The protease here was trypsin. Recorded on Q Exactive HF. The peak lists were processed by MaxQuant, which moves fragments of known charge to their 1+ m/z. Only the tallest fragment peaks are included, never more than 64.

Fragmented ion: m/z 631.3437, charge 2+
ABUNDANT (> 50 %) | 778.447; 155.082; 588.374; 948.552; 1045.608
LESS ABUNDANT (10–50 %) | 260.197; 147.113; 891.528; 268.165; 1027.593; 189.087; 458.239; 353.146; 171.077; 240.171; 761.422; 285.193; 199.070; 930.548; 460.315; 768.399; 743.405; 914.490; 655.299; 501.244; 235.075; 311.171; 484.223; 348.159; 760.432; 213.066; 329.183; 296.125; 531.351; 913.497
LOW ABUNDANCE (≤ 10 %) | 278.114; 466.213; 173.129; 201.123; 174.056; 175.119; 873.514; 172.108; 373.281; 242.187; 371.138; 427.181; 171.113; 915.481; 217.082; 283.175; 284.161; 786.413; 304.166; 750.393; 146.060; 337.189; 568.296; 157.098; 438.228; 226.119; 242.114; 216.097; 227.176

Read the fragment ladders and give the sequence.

Converting the precursor at m/z 631.3437 (2+) to neutral mass gives 1260.673 Da.

y series, read from the C-terminus, beginning at water plus a proton (19.018):
y1 147.113: +128.095 = K
y2 260.197: +113.084 = L/I
y3 373.281: +113.084 = L/I
y4 460.315: +87.034 = S
y5 531.351: +71.036 = A
y6 588.374: +57.023 = G
y7 778.447: +190.073 = W(+3.99)
y8 891.528: +113.081 = L/I
y9 948.552: +57.024 = G
y10 1045.608: +97.056 = P
MH+ - last y ion: 216.07 = maybe D + T, or E + S; order not shown

Result: <gap 216.07>PGLW[Trp->Kynurenin]GASLLK, incomplete where a mass is shown. Any L could be I.

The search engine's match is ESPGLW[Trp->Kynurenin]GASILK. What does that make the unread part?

- ES: calculated 216.075, observed 216.07
The whole peptide comes to 1260.671 Da, against 1260.673 measured.

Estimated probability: 0.90
Marked peaks: 147.113 y1, 155.082 PG internal, 171.113 GL internal, 173.129 SI-CO internal, 189.087 a2, 199.070 b2-H2O, 201.123 SI internal, 216.097 GAS internal, 217.082 b2, 227.176 IL internal, 242.114 SPG internal, 242.187 y2-H2O, 260.197 y2, 268.165 PGL internal, 296.125 b3-H2O, 304.166 LW[Trp->Kynurenin] internal, 329.183 GASI internal, 353.146 b4-H2O, 373.281 y3, 458.239 PGLW[Trp->Kynurenin] internal, 460.315 y4, 531.351 y5, 588.374 y6, 760.432 y7-H2O, 761.422 y7-NH3, 778.447 y7, 873.514 y8-H2O, 891.528 y8, 930.548 y9-H2O, 948.552 y9, 1027.593 y10-H2O, 1045.608 y10